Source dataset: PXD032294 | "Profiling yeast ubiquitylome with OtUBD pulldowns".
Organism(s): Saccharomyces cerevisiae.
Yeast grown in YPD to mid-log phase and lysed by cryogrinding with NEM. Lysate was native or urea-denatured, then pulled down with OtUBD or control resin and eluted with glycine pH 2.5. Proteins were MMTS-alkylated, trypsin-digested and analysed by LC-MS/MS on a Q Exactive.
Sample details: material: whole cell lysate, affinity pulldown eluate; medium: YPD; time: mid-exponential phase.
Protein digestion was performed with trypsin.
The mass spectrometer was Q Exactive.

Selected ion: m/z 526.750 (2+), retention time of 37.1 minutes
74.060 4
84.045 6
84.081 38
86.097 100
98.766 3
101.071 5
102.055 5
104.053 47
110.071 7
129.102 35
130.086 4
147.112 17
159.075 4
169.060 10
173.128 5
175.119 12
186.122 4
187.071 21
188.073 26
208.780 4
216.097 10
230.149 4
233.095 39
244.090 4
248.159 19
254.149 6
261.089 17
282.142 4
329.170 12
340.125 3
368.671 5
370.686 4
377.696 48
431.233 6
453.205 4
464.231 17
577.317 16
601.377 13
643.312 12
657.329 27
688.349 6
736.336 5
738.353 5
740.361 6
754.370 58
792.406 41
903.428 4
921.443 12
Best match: MESQLSETK [almost certain, 99%]
Modifications: none | Formula: C42H73N11O18S | Calculated monoisotopic mass: 1051.4856 Da | Intensity explained: 59% | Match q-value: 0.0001 | Residues whose order the peaks leave open: S3-Q4, S6-E7
Peak annotations: 74.06 (imm. T) | 84.05 (imm. E-H2O) | 84.08 (imm. K-NH3) | 86.10 (imm. L/I) | 101.07 (imm. Q) | 102.06 (imm. E) | 104.05 (imm. M) | 129.10 (y1-H2O) | 130.09 (y1-NH3) | 147.11 (y1) | 216.10 (internal-SQ) | 230.15 (y2-H2O) | 233.10 (a2) | 248.16 (y2) | 261.09 (b2) | 464.23 (y4) | 577.32 (y5) | 688.35 (y6-NH3) | 792.41 (y7) | 903.43 (y8-H2O) | 921.44 (y8)